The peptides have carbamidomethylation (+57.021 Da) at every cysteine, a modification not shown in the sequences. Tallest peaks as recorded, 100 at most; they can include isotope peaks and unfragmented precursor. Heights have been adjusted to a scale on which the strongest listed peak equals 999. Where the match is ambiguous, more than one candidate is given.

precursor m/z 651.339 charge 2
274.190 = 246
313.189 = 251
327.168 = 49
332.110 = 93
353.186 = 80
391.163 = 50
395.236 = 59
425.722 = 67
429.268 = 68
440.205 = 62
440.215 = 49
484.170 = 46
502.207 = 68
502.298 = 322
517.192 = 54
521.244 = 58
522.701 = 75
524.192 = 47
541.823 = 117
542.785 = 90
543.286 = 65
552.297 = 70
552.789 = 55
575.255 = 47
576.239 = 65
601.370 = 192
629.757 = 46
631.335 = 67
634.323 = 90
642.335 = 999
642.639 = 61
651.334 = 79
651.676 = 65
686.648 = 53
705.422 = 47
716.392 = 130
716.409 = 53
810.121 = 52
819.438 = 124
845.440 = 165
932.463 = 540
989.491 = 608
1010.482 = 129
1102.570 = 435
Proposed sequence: QAIGSEDVIDVR (0.99)
Modifications: none; Chemical formula: C54H92N16O21; Share of listed intensity explained: 71%; Neutral mass: 1300.663 Da; Order taken from the database: Q1-A2, I9-D10, V11-R12
Explained peaks:
- 642.335: precursor-H2O(2+)
- 989.491: y(9)
- 932.463: y(8)
- 1102.570: y(10)
- 502.298: y(4)
- 313.189: b(3)
- 274.190: y(2)
- 601.370: y(5)
- 845.440: y(7)
- 716.392: y(6)
- 1010.482: b(10)-H2O
- 332.110: int SED
- 542.785: y(10)-H2O(2+)
- 353.186: b(4)-NH3
- 543.286: y(10)-H2O(2+) 13C
- 440.215: b(5)-NH3

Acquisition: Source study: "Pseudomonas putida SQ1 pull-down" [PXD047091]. Species of origin: Pseudomonas putida. Sample details: strain: SQ1; material: cell lysate; medium: sulfoquinovose; extract: streptavidin pull-down, on-bead digest. Enzymatic digestion was performed using trypsin. Data were collected on Bruker Daltonics timsTOF series.